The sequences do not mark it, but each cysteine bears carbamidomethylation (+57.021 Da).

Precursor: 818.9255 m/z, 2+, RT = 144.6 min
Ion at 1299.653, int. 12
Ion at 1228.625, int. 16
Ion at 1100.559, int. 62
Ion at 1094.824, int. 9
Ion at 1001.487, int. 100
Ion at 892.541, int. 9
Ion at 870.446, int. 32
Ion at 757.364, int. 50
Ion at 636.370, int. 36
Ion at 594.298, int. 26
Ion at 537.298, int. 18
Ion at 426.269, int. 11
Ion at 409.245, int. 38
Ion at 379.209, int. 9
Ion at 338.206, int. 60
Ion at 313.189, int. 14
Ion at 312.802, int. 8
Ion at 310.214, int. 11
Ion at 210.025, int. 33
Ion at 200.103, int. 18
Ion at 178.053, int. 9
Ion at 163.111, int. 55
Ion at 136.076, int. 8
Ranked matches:
#1 (-17.03)-QLIAQVMLYSQGFR: 0.99
Calculated monoisotopic mass: 1635.8443 Da; Intensity explained: 81%; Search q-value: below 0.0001; From protein: Cytoplasmic dynein 1 heavy chain 1 (DYNC1H1, Q14204); Organism: Homo sapiens; Measured neutral mass: 1635.836 Da
Explained peaks: 379.21 (y3), 594.30 (y5), 757.36 (y6), 870.45 (y7), 1001.49 (y8), 1100.56 (y9), 1228.63 (y10), 1299.65 (y11), 338.21 (b3), 409.25 (b4), 537.30 (b5), 636.37 (b6), 310.21 (a3), 200.10 (internal-AQ), 313.19 (internal-IAQ), 426.27 (internal-LIAQ), 136.08 (Imm-Y)

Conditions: organism=Homo sapiens. Conditions of this sample: strain: Huh7.5; material: hepatoma cells; treatment: transfected with eYFP-ATZ; extract: GFP-Trap pull-down of eYFP-ATZ. Proteins were digested with trypsin. Fragmentation was done with HCD.